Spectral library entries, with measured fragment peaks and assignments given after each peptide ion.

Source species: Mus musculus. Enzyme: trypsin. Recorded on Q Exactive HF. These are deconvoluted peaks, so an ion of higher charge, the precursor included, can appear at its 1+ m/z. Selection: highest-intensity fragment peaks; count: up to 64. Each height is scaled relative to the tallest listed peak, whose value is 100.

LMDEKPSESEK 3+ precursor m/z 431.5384
147.113 17 y1
157.134 3
169.134 63
175.119 25
181.060 3
185.165 3
187.144 6
201.124 5
208.953 81
210.950 41
217.082 6
217.137 27 a2
219.080 3
226.119 6
231.113 27
240.134 26
244.165 6
245.078 3
247.074 4
249.123 7
276.155 3 y2
303.177 6
318.921 3
320.919 21
328.148 3
338.182 7
341.137 3
344.976 17
359.193 4
363.187 7 y3
373.151 3
382.688 7
386.215 6
391.694 13
407.896 5
415.037 3
415.234 3
416.262 10
425.882 17
451.726 7
467.229 7 y8²⁺
487.300 19
504.278 3
522.268 3
530.209 3 internal PSESE
562.812 5
579.259 7 y5
581.261 3 y10-H2O²⁺
601.353 41
603.346 7
633.267 3
676.315 100 y6
748.365 10
773.402 36
804.411 9 y7
842.491 32
884.435 10
915.444 11 y8-H2O
981.451 13
999.460 16
1016.485 46
1048.480 50 y9
1179.521 63 y10
1293.640 20
Conf.: 99%

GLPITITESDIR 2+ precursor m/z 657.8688
143.118 7 a2
147.113 2
159.092 2
171.113 3 b2
175.120 5 y1
183.150 44 internal LP-CO
187.144 2 internal IT-CO
197.129 1 internal IT-H2O
211.145 17 internal LP
215.140 4 internal IT
221.104 2
242.188 1
249.099 9
267.109 11
268.166 10 b3
288.204 34 y2
294.182 7 internal PIT-H2O
303.203 3
312.193 14 internal PIT
320.136 6
338.146 7
353.255 1
397.281 2
405.228 1
407.266 2
425.278 1 internal LPIT
433.220 4
447.256 1
451.232 3
454.302 1 a5
464.288 2 b5-H2O
482.296 2 b5
490.264 6 y4
508.316 1
526.324 1 internal PITIT
593.855 2
619.306 8 y5
648.874 1
680.398 2
720.353 39 y6
729.652 1
751.437 11
777.390 3
833.440 28 y7
839.414 2
857.427 2
864.521 10
916.473 2 y8-H2O
934.486 100 y8
973.503 4
977.603 7
1047.570 10 y9
1048.653 7
1081.463 1
1126.614 11 y10-H2O
1144.623 56 y10
Conf.: 99%

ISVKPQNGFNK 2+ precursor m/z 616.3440
147.113 11 y1
159.083 2
159.654 1
173.129 4 a2
175.119 4
185.129 1
201.124 10 b2
203.116 1
213.087 2
226.119 3
228.134 2
228.171 4
233.880 1
234.145 1
240.134 2
244.129 2 y2-NH3
258.109 2
260.196 19
261.156 8 y2
282.181 7 b3-H2O
283.145 2
286.115 2
298.114 3
323.182 13
325.186 2
354.242 2
355.138 4
355.586 2
379.725 2
401.216 2
402.703 2 y7²⁺
412.156 4
419.668 3
448.033 2
449.597 2
466.752 10 y8²⁺
469.179 5
489.279 9
544.252 2 internal PQNGF
551.295 2
554.266 2
576.312 8
579.289 9 y5
582.262 2
589.786 3
607.328 3
607.794 6
633.332 41
645.359 15
653.433 2
728.442 3
729.453 4
746.418 10
787.377 5 y7-NH3
803.437 17
804.400 100 y7
860.462 11
917.481 17
932.499 15 y8
972.464 16
974.499 10
1085.558 8
1118.595 19 y10
1231.675 99 prec
Conf.: 99%

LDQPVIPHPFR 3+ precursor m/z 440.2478
143.118 3
147.113 20
157.134 8
169.134 19
173.129 4
175.119 17 y1
177.103 3
183.113 11
185.165 3
197.129 32
199.181 7
201.124 16 a2
207.113 16
215.139 4
216.098 3
226.083 2
229.119 9 b2
233.165 3
235.108 3
235.119 6
240.135 3
243.134 4
244.093 13
260.197 23
267.149 10
278.653 3 y4²⁺
288.203 5
307.176 3
310.213 3 internal PVI
319.172 3
330.166 3
342.132 3
347.229 8
357.177 8 b3
357.209 3
383.721 4 y6²⁺
393.251 3
419.241 25 y3
423.200 3
431.711 5
456.318 10
460.747 12
480.196 8
482.285 3
482.777 13
510.293 11
522.770 4
531.285 8
544.799 3
567.349 7
581.331 8
595.820 10
653.354 100 y5
676.365 3
705.357 13
731.435 3
748.366 22
766.440 8 y6
861.424 6
865.507 6 y7
926.860 3
962.559 7 y8
1072.604 12
1617.875 10
Conf.: 99%

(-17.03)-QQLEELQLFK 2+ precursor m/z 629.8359
141.303 3
147.113 15 y1
149.023 5
152.857 3
165.194 4
169.134 3
194.883 3
201.123 23
212.716 3
215.139 3
225.318 3
229.118 7
239.089 14
240.097 11 b2
243.134 9
246.182 3
291.649 4
294.180 6 y2
311.171 7
352.614 4
353.181 11 b3
371.230 4
383.840 4
388.662 4
395.003 4
407.265 5 y3
413.265 6
436.916 7
474.006 4
482.225 6 b4
483.295 9
488.116 5
493.779 9
560.785 4
573.235 5
577.318 11
584.291 4
589.055 5
649.413 5
729.320 6
734.153 5
777.450 30 y6
790.424 7
842.110 5
906.495 13 y7
957.947 6
986.562 6
1009.055 8
1092.173 5
1103.905 5
1258.689 100
Conf.: 99%